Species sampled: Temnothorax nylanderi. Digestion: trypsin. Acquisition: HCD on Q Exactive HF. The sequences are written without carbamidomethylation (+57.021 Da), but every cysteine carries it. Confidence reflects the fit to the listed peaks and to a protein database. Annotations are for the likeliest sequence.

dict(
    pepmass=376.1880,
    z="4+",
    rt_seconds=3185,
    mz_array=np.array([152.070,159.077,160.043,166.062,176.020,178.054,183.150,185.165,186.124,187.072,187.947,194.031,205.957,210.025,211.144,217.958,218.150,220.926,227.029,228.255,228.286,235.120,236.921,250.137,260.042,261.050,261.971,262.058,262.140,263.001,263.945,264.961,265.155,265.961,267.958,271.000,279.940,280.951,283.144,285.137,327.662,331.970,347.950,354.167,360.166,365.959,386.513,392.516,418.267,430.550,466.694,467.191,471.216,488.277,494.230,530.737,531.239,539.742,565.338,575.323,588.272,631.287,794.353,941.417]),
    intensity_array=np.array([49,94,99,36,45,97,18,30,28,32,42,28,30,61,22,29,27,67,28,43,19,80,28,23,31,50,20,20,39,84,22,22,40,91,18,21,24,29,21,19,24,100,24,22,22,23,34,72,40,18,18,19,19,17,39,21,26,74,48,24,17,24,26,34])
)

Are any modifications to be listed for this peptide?
No, nothing to report.

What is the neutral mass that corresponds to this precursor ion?
From (m/z − 1.00728) × 4 we get 1500.723 Da.

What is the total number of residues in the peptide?
It has 12 residues.

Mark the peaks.
a2 = 186.124; y2 = 262.140; y8³⁺ = 360.166; y9³⁺ = 392.516; y7²⁺ = 471.216; y4 = 494.230; y8-H2O²⁺ = 530.737; y8-H2O²⁺ isotope = 531.239; y8²⁺ = 539.742; y9²⁺ = 588.272; y5 = 631.287; y6 = 794.353; y7 = 941.417

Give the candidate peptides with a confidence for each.
NVLPHFYHTMDK 0.99

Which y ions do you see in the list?
y2, y4, y5, y6, y7, y8 and y9.

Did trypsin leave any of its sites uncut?
No missed sites.

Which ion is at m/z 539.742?
That peak, m/z 539.742, is y8²⁺: the last 8 residues (HFYHTMDK), charge 2+.